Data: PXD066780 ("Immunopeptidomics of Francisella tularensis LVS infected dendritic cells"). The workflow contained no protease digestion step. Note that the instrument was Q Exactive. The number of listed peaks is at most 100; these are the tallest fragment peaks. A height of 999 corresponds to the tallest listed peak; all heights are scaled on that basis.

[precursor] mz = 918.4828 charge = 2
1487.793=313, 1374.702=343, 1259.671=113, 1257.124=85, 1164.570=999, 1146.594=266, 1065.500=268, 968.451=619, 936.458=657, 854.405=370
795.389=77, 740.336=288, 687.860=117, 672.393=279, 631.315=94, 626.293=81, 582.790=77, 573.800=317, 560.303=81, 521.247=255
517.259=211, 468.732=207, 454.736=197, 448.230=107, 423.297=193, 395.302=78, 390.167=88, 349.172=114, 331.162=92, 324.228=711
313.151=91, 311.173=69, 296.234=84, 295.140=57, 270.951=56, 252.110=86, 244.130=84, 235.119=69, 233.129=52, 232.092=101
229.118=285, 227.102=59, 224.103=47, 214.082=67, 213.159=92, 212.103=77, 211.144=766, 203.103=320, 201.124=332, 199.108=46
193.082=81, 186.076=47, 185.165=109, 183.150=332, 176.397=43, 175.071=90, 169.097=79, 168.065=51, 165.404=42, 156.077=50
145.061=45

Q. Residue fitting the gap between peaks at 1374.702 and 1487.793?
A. The gap equals 113.091 and corresponds to leucine or isoleucine (L/I), which has a residue mass of 113.084.

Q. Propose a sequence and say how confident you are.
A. VEPYEVHNPVPLIVGSS, very high, 99%

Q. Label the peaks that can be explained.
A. b10 1164.570, int(PL) 211.144, int(PLI) 324.228, b8 968.451, b7 854.405, b12 1374.702, int(PL-CO) 183.150, a2 201.124, b13 1487.793, int(PYEVHN) 740.336, b2 229.118, y7 672.393, b9 1065.500, int(VPLI) 423.297, b12²⁺ 687.860, y4 349.172, int(IV-CO) 185.165, int(VHNP) 448.230, y3-H2O 232.092, b11²⁺ 631.315, int(IV) 213.159, y4-H2O 331.162, y2-H2O 175.071, int(EPY) 390.167, int(HN) 252.110, int(VGS) 244.130, y2 193.082, int(PYEVH) 626.293, b10²⁺ 582.790, int(NP) 212.103, int(NPV) 311.173, int(EP) 227.102, int(EP-CO) 199.108, int(GS) 145.061